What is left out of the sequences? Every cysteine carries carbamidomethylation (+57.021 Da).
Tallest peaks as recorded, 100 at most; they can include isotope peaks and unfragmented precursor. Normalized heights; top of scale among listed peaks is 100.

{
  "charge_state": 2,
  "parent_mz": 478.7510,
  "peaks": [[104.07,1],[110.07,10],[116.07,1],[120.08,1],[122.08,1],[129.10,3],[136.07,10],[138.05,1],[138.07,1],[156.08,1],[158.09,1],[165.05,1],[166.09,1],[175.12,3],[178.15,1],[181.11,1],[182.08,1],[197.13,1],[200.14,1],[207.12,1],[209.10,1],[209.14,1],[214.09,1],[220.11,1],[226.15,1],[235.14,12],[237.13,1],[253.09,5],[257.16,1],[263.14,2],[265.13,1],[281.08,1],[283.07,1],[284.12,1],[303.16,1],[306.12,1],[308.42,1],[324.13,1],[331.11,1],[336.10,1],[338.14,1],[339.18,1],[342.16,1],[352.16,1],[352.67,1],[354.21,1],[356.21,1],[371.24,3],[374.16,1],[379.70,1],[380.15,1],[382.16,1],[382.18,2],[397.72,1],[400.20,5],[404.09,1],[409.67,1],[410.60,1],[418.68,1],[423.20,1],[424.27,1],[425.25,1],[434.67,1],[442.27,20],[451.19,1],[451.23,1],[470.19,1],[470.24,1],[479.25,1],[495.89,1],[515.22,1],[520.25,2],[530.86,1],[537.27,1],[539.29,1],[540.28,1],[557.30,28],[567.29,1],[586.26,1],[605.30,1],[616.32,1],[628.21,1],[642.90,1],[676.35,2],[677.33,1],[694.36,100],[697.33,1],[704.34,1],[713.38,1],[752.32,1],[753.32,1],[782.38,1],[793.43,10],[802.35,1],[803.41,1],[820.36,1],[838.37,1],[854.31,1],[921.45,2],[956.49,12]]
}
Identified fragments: y1 +R = 175.12 | y3 +PV = 371.24 | y4 +A = 442.27 | y5 +D = 557.30 | y6 +H = 694.36 | y7 +V = 793.43 | b2 +YV = 263.14 | b3 +H = 400.20 | b4 +D = 515.22 | b5 +A = 586.26 | b6^2 +P = 342.16 | b7 +V = 782.38 | y1-17 = 158.09 | y2-17 = 257.16 | y3-17 = 354.21 | y4-18 = 424.27 | y4-17 = 425.25 | y5-18 = 539.29 | y5-17 = 540.28 | y6-18 = 676.35 | y6-17 = 677.33 | b3-18 = 382.18 | a2 = 235.14 | parent-17^2 = 470.24 | parent = 956.49 | internal PV = 197.13 | internal VH-28 = 209.14 | internal VH = 237.13 | internal HD = 253.09 | internal DAP = 284.12 | internal HDA = 324.13 | internal VHD = 352.16 | internal VHDA = 423.20 | Imm-H = 110.07 | Imm-Y = 136.07
Proposed peptide: YVHDAPVR
Estimated probability: 99%
PTMs: none
Formula: C43H65N13O12
Monoisotopic mass: 955.4876 Da
Error: -0.1 ppm
Intensity explained: 88%
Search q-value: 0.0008
Measured neutral mass: 955.487 Da

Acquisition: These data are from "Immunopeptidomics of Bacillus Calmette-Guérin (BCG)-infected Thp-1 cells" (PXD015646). Experimental condition: organism: Homo sapiens infected with Mycobacterium bovis BCG; strain: THP-1; material: macrophage-like cells (PMA-differentiated); treatment: infection with BCG-GFP; extract: HLA class I-bound peptides (W6/32 immunoprecipitation); fraction: pooled odd HPLC fractions. No digest: the peptides were measured without adding a protease. Mass spectrometer: Orbitrap Fusion Lumos.